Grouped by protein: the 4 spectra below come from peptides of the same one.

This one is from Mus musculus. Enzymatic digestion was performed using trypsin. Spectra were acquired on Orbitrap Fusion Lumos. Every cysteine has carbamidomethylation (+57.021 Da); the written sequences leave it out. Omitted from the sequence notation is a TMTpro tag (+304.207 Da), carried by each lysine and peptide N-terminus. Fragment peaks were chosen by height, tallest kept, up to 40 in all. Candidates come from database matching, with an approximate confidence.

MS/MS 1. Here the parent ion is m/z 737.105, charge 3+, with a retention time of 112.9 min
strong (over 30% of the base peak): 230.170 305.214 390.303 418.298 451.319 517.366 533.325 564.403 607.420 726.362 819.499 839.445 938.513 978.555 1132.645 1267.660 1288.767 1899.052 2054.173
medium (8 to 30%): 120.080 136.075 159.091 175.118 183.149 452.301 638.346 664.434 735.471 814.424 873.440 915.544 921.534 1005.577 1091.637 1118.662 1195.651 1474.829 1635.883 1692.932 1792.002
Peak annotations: y1 (175.118), y2 (607.420), y4 (819.499), y5 (1005.577), y6 (1118.662), y8 (1288.767), y10 (1474.829), y12 (1692.932), y13 (1792.002), b1 (418.298), b2 (517.366), b3 (664.434), b4 (735.471), b6 (921.534), b7 (978.555), b8 (1091.637), a1 (390.303), F immonium (120.080), W immonium (159.091), intact tag (305.214)
Top candidate: IVFAADGLLWPDKR (prob. 99%)

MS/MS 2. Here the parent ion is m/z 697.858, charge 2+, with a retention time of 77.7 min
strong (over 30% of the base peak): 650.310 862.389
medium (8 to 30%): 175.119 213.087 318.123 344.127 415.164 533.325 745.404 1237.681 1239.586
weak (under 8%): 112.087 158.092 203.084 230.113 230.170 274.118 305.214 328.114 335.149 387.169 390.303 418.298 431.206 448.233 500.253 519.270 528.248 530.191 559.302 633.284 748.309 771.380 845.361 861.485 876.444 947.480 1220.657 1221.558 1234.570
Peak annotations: y1 (175.119), y2 (335.149), y3 (448.233), y4 (519.270), y5 (650.310), y7 (862.389), b1 (418.298), b2 (533.325), b4 (745.404), b5 (876.444), b6 (947.480), y1-NH3 (158.092), y2-NH3 (318.123), y3-NH3 (431.206), y5-NH3 (633.284), y6-NH3 (748.309), y7-NH3 (845.361), a1 (390.303), int(MA) (203.084), int(DP) (213.087), int(DPD) (328.114), int(PDM) (344.127), int(PDMA) (415.164), int(PDMAL) (528.248), R-NH3 immonium (112.087), intact tag (305.214)
Top candidate: LDPDMALCR (prob. 99%)

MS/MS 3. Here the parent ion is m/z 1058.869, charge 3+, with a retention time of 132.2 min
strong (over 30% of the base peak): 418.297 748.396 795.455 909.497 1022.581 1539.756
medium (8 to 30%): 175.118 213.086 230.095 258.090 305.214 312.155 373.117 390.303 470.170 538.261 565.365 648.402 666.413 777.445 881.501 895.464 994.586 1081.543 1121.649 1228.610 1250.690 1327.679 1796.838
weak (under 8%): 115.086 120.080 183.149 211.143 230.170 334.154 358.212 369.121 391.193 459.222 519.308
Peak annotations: y1 (175.118), y3 (391.193), y4 (538.261), y6 (748.396), y7 (895.464), y8 (1081.543), y9 (1228.610), y10 (1327.679), y12 (1539.756), y14 (1796.838), b1 (418.297), b2 (565.365), b3 (666.413), b4 (795.455), b5 (909.497), b6 (1022.581), b7 (1121.649), b8 (1250.690), b3-H2O (648.402), b4-H2O (777.445), a1 (390.303), a5 (881.501), a6 (994.586), int(PI-CO) (183.149), int(PI) (211.143), int(PD) (213.086), int(PC-CO) (230.095), int(PC) (258.090), int(PDV) (312.155), int(FW) (334.154), int(FPI) (358.212), int(CPD) (373.117), int(PDVF) (459.222), int(PCPD) (470.170), F immonium (120.080), intact tag (305.214)
Top candidate: IFTENIVEQPCPDVFWFPIFSER (prob. 99%)

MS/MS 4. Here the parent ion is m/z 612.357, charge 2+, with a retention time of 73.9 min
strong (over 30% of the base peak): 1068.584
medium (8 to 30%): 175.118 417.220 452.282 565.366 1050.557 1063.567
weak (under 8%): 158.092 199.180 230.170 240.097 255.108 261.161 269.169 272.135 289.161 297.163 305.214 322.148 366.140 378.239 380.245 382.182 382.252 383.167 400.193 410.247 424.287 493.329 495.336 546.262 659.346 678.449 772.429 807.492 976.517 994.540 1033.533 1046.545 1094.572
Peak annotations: y1 (175.118), y2 (289.161), y3 (417.220), y4 (546.262), y5 (659.346), y6 (772.429), b1 (452.282), b2 (565.366), b3 (678.449), b4 (807.492), y1-NH3 (158.092), y2-NH3 (272.135), y3-NH3 (400.193), a1 (424.287), intact tag (305.214)
Top candidate: FLIEQNR (prob. 99%)

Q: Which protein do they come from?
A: Procollagen-lysine,2-oxoglutarate 5-dioxygenase 2 (Plod2, Q9R0B9).

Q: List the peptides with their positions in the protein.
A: IVFAADGLLWPDKR (136-149), FLIEQNR (405-411), LDPDMALCR (487-495), IFTENIVEQPCPDVFWFPIFSER (552-574).

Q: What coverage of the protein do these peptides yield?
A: Sequence coverage: 53/737 residues, 7%.